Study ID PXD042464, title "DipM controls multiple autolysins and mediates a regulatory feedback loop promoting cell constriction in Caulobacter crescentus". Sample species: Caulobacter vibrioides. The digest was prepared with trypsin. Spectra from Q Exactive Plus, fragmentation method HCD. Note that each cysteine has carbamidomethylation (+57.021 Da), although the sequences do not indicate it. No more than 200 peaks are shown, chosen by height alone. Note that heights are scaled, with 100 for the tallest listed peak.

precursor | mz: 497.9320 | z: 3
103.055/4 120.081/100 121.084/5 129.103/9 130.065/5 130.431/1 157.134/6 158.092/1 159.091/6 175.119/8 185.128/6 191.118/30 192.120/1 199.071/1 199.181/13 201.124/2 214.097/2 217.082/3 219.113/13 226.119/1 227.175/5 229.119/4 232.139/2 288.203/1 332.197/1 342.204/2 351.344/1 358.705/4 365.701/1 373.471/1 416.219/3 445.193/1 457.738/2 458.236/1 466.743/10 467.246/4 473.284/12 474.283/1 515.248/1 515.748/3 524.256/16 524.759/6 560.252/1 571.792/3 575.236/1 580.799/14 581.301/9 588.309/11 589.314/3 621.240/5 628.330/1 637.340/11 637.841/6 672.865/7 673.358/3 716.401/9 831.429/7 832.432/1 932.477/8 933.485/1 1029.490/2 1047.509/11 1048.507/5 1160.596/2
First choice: FALLDTDKDGQLR
Probability: 0.99
Runners-up: none
Modifications: none
Chemical formula: C65H106N18O22
Precursor mass error: +0.8 ppm
Intensity explained: 90%
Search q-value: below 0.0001
Neutral mass: 1490.774 Da
Assigned peaks:
ion	m/z
F immonium	120.081
a2	191.118
y9²⁺	524.256
y10²⁺	580.799
internal LL-CO	199.181
b2	219.113
y4	473.284
y5	588.309
y9	1047.509
y11²⁺	637.340
y8²⁺	466.743
y10²⁺ 13C	581.301
y6	716.401
y1	175.119
y8	932.477
y12²⁺	672.865
y7	831.429
internal AL-CO	157.134
internal AL	185.128
y9²⁺ 13C	524.759
y11²⁺ 13C	637.841
F immonium 13C	121.084
internal LL	227.175
y9 13C	1048.507
internal LD	229.119
y8²⁺ 13C	467.246
y6²⁺	358.705
y5 13C	589.314
y9-NH3²⁺	515.748
y10-H2O²⁺	571.792
y7²⁺	416.219
internal DT	217.082
y10	1160.596
internal LD-CO	201.124
internal LLD	342.204
y8-H2O²⁺	457.738
y9-H2O	1029.490
y8 13C	933.485
y9-H2O²⁺	515.248
a2 13C	192.120
y4 13C	474.283
y2	288.203
y7 13C	832.432
b3	332.197
internal LDTD	445.193
y11-H2O²⁺	628.330
y8-H2O²⁺ 13C	458.236
internal DT-H2O	199.071
y1-NH3	158.092